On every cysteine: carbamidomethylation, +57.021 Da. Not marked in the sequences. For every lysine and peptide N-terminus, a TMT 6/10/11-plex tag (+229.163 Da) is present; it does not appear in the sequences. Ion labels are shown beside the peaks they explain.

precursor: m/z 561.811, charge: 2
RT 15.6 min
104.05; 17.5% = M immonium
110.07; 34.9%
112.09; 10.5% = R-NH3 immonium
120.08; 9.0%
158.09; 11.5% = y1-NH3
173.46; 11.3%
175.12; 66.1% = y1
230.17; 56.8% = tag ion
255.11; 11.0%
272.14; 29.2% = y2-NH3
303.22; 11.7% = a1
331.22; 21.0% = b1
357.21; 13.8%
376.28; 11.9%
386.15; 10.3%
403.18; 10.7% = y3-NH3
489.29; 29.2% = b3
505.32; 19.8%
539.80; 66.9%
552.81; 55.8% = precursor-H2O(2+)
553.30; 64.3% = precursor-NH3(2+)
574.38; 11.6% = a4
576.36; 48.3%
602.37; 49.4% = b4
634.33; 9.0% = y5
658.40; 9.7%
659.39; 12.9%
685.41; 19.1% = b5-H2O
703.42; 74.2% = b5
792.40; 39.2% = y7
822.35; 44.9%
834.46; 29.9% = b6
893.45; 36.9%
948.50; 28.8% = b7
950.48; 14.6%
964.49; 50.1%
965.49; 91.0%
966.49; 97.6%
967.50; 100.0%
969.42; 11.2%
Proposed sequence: TGTLTMNR
Match confidence: 0.99
Other possibilities: none close
Modified residues: only the fixed ones | Formula: C43[13C]4H84N13[15N]O15S | Share of listed intensity explained: 48% | Bond coverage: 6 of 7

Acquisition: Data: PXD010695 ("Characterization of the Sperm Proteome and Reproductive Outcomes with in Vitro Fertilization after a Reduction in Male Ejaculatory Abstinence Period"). Sample origin: Homo sapiens. Recorded for this sample: material: sperm from semen; clinical group: normal. Proteolysis was carried out with trypsin. Fragmentation was carried out by HCD, with Orbitrap Fusion as the instrument.